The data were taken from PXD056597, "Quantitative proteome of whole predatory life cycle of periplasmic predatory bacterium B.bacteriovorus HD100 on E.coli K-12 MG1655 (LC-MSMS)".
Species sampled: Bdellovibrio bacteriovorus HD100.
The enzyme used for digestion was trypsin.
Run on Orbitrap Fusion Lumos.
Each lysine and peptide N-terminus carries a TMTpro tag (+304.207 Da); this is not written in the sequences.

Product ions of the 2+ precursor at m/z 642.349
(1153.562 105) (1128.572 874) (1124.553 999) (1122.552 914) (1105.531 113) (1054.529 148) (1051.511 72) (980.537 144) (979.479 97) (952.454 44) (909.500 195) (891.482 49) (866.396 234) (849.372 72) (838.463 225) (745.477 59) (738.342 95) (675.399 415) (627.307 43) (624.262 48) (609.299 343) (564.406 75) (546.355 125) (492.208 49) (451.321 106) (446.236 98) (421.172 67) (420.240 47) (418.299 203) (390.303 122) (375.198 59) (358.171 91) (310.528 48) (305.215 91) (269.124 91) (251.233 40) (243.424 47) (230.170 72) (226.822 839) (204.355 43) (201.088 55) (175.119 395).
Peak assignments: 175.119 = y1 | 375.198 = y3 | 446.236 = y4 | 609.299 = y5 | 738.342 = y6 | 866.396 = y7 | 418.299 = b1 | 546.355 = b2 | 675.399 = b3 | 838.463 = b4 | 909.500 = b5 | 980.537 = b6 | 358.171 = y3-NH3 | 849.372 = y7-NH3 | 891.482 = b5-H2O | 390.303 = a1 | 421.172 = int. QEY | 492.208 = int. QEYA | 305.215 = intact tag
Likeliest peptide: IQEYAAER
Match probability: 99%
PTMs: only the fixed ones | Molecular formula: C50[13C]7H91N13[15N]2O18 | Calculated monoisotopic mass: 1282.6842 Da | Matched intensity: 38% | Bonds covered: 7 of 7 | Taxon: Bdellovibrio bacteriovorus | Measured neutral mass: 1282.683 Da | Order not fixed by the main ion series: none